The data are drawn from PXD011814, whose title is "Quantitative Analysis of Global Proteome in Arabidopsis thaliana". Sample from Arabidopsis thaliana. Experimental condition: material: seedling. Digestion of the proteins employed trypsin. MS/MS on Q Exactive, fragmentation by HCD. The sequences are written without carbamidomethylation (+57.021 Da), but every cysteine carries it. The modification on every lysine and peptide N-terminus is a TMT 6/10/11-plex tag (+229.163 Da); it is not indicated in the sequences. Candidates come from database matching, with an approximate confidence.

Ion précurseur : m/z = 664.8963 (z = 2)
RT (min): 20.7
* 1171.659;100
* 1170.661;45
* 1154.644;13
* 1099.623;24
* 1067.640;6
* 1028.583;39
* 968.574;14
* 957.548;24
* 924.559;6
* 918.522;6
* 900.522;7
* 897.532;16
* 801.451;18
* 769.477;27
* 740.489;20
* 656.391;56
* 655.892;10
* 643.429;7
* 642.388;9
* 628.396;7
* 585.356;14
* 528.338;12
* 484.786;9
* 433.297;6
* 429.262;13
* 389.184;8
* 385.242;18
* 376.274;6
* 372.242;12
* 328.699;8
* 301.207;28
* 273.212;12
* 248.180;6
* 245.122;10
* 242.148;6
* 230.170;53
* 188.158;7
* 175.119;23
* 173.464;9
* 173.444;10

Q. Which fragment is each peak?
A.
y1 +R: 175.119
y8: 801.451
y9 +V: 900.522
y10 +G: 957.548
y11 +A: 1028.583
b1 +A: 301.207
b2 +A: 372.242
b3 +G: 429.262
b4 +V: 528.338
b5 +G: 585.356
b6 +A: 656.391
b7 +L: 769.477
b8 +Q: 897.532
b9 +A: 968.574
b10 +V: 1067.640
y2-NH3: 245.122
a1: 273.212
a6: 628.396
precursor-H2O^2: 655.892
LQ internal: 242.148
tag ion: 230.170

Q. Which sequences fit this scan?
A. AAGVGALQAVSR (99%)

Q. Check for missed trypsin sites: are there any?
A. None were missed.

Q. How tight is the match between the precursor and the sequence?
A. Against the calculated m/z of 664.8960, the error is +0.4 ppm.

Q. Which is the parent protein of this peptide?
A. Outer envelope pore protein 16-2, chloroplastic (OEP162, Q0WMZ5), residues 39 to 50 (other genes whose proteins hold it: 2).